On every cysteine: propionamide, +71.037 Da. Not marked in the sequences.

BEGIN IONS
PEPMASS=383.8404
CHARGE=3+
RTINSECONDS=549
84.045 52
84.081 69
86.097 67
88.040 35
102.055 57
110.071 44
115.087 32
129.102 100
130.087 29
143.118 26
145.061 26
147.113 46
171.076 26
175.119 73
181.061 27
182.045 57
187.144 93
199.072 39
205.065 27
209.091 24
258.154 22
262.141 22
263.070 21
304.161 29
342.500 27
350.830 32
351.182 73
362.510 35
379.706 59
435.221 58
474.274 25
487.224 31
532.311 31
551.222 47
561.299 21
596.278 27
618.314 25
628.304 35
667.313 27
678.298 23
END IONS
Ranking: {"DM[Oxidation]EPEAAKDK": "99%"}
Modified residues: oxidation on M2 | Mass error: -2.2 ppm | Intensity explained: 40% | Bonds covered: 5 of 9 | Protein match: Inositol oxygenase (MIOX, A7MBE4) | Location: 16-25 | Protein's organism: Bos taurus | Neutral mass: 1148.499 Da | Order taken from the database: D1-M2, P4-E5, A6-K8
Explained peaks: 129.102 y1-H2O, 84.081 immonium K-NH3, 379.706 y7++, 435.221 y8-H2O++, 102.055 immonium E, 84.045 immonium E-H2O, 147.113 y1, 199.072 b2-CH4SO, 362.510 precursor-CH4SO+++, 88.040 a1, 532.311 y5, 130.087 y1-NH3, 262.141 y2, 263.070 b2

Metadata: Organism of origin: Bos taurus. Digestion of the proteins employed trypsin. Spectra from Q Exactive HF.